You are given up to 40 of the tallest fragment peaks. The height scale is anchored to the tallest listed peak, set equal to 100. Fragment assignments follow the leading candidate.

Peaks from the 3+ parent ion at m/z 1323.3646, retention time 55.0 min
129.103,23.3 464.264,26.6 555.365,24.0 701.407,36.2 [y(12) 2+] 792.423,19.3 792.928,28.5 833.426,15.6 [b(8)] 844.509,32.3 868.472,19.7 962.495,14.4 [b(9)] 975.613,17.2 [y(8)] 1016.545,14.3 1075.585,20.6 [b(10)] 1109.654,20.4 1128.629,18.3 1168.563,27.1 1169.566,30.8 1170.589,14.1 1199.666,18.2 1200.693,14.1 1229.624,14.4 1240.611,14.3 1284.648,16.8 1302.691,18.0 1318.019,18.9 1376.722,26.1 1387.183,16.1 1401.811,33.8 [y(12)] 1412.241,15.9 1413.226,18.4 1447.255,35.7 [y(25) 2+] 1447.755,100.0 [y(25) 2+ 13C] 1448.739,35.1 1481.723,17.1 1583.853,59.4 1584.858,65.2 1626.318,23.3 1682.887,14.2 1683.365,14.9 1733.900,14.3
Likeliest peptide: LAVGYTLDEIPNDITRETMASFEPTIDYVVTKIPR
Certainty: 60%

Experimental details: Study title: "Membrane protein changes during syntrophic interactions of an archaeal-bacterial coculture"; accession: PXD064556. The study's record names Nitratidesulfovibrio vulgaris str. Hildenborough and Methanococcus maripaludis S2. Experimental condition: material: whole cells; medium: CCMA medium, anaerobic, 37 °C; time: stationary phase. Cleavage enzyme: trypsin. Recorded with HCD fragmentation (instrument: Orbitrap Exploris 480).